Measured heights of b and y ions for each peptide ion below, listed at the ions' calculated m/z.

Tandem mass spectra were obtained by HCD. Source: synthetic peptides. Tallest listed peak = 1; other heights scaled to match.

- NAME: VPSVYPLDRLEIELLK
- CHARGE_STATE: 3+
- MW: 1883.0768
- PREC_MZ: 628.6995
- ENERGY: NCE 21
844.485|1.00 y14^2
197.128|0.53 b2
751.435|0.47 y12^2
669.903|0.42 y11^2
893.011|0.32 y15^2
284.160|0.16 b3
383.229|0.16 b4
800.969|0.16 y13^2
546.292|0.11 b5
147.113|0.05 y1
507.321|0.05 y8^2
END

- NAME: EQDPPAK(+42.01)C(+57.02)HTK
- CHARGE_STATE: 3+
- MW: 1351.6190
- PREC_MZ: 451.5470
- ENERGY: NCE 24
490.753|1.00 y8^2
442.226|0.29 y7^2
548.266|0.25 y9^2
883.445|0.07 y7
393.700|0.03 y6^2
258.108|0.02 b2
358.181|0.02 y5^2
545.250|0.02 y4
715.356|0.02 y5
786.393|0.02 y6
248.160|0.01 y2
END

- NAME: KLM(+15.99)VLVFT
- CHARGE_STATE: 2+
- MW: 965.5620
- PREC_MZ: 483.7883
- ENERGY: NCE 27
700.443|1.00 b6
120.066|0.49 y1
267.134|0.42 y2
847.511|0.34 b7
601.374|0.28 b5
488.290|0.08 b4
301.191|0.04 b5^2
389.222|0.03 b3
350.725|0.02 b6^2
END

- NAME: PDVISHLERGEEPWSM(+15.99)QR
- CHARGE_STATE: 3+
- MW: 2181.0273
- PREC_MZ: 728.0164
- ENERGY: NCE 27
879.405|1.00 y14^2
312.155|0.50 b3
935.947|0.50 y15^2
213.087|0.45 b2
681.836|0.35 b12^2
835.889|0.35 y13^2
1042.995|0.30 y17^2
985.481|0.25 y16^2
767.359|0.20 y12^2
820.377|0.20 y6
410.692|0.15 y6^2
425.239|0.10 b4
617.315|0.10 b11^2
524.283|0.05 b9^2
646.296|0.05 y10^2
710.817|0.05 y11^2
END

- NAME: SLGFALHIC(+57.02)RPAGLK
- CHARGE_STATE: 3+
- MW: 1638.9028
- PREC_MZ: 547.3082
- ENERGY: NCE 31
720.401|1.00 y13^2
526.295|0.16 y9^2
201.123|0.14 b2
618.356|0.14 y11^2
691.890|0.09 y12^2
582.837|0.08 y10^2
747.406|0.06 b14^2
801.440|0.06 y7
914.524|0.06 y8
258.145|0.05 b3
626.835|0.05 b11^2
1051.583|0.05 y9
147.113|0.03 y1
485.308|0.02 y5
776.943|0.02 y14^2
457.766|0.01 y8^2
641.409|0.01 y6
END

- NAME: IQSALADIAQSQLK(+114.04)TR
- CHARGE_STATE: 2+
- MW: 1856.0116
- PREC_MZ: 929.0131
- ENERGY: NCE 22
1045.575|1.00 y8
846.479|0.50 y6
808.442|0.49 y14^2
1158.659|0.44 y9
1273.686|0.40 y10
1344.723|0.38 y11
699.367|0.36 b7
974.538|0.33 y7
812.451|0.28 b8
1615.876|0.25 y14
175.119|0.23 y1
400.219|0.22 b4
242.150|0.20 b2
1457.807|0.20 y12
513.303|0.17 b5
518.305|0.17 y3
1226.638|0.14 b12
584.340|0.13 b6
329.182|0.12 b3
END

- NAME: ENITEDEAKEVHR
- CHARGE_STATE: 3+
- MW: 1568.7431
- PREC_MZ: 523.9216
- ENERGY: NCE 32
607.294|1.00 y10^2
556.770|0.38 y9^2
492.249|0.24 y8^2
663.836|0.23 y11^2
540.289|0.17 y4
244.093|0.12 b2
175.119|0.09 y1
668.384|0.09 y5
739.421|0.09 y6
411.246|0.08 y3
312.178|0.07 y2
370.214|0.07 y6^2
434.735|0.06 y7^2
983.490|0.06 y8
868.464|0.04 y7
720.857|0.03 y12^2
334.696|0.02 y5^2
1112.533|0.02 y9
357.177|0.01 b3
1213.581|0.01 y10
END

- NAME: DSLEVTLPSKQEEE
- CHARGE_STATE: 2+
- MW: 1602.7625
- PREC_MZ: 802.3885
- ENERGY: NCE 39
846.384|1.00 y7
445.193|0.68 b4
316.150|0.57 b3
203.066|0.51 b2
662.299|0.34 y5
148.060|0.32 y1
749.331|0.15 y6
959.468|0.13 y8
534.204|0.11 y4
544.261|0.08 b5
645.309|0.08 b6
277.103|0.06 y2
423.696|0.04 y7^2
1060.516|0.04 y9
END

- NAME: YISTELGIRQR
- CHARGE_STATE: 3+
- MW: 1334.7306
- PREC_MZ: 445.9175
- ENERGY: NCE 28
530.299|1.00 y9^2
586.841|0.14 y10^2
486.783|0.05 y8^2
277.155|0.03 b2
371.738|0.03 y6^2
END

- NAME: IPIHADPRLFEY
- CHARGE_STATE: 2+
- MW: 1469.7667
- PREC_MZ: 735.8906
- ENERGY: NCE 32
824.430|1.00 y6
574.280|0.36 y9^2
679.349|0.17 y11^2
647.351|0.16 b6
211.144|0.10 b2
1147.553|0.08 y9
1010.494|0.07 y8
1260.637|0.04 y10
461.287|0.03 b4
630.822|0.03 y10^2
939.457|0.03 y7
182.081|0.02 y1
532.324|0.02 b5
324.228|0.01 b3
END